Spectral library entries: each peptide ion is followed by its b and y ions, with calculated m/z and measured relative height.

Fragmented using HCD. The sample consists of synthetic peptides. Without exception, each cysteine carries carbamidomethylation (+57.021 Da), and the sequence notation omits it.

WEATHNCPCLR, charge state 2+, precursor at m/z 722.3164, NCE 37
<175.119, 48>(y1) <288.203, 10>(y2) <316.129, 33>(b2) <387.166, 7>(b3) <478.713, 41>(y7++) <545.286, 59>(y4) <629.277, 6>(y10++) <705.317, 50>(y5)
<819.360, 100>(y6) <956.419, 57>(y7) <1057.467, 32>(y8) <1128.504, 35>(y9)

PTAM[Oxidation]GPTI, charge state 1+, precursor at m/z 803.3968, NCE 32
<199.108, 35>(b2) <233.150, 10>(y2) <270.145, 61>(b3) <330.202, 75>(y3) <387.224, 60>(y4) <417.180, 100>(b4) <474.202, 40>(b5) <534.259, 39>(y5)
<571.254, 5>(b6) <605.296, 23>(y6) <672.302, 11>(b7) <706.344, 7>(y7)

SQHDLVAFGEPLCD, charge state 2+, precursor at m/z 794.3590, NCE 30
<134.045, 1>(y1) <294.075, 93>(y2) <353.157, 6>(b3) <407.159, 8>(y3) <468.184, 18>(b4) <478.235, 1>(b9++) <504.212, 100>(y4) <542.757, 3>(b10++)
<581.268, 31>(b5) <591.283, 4>(b11++) <680.336, 43>(b6) <690.276, 3>(y6) <751.373, 35>(b7) <837.345, 4>(y7) <898.442, 22>(b8) <908.382, 4>(y8)
<955.463, 11>(b9) <1084.506, 39>(b10) <1181.559, 2>(b11) <1294.643, 8>(b12)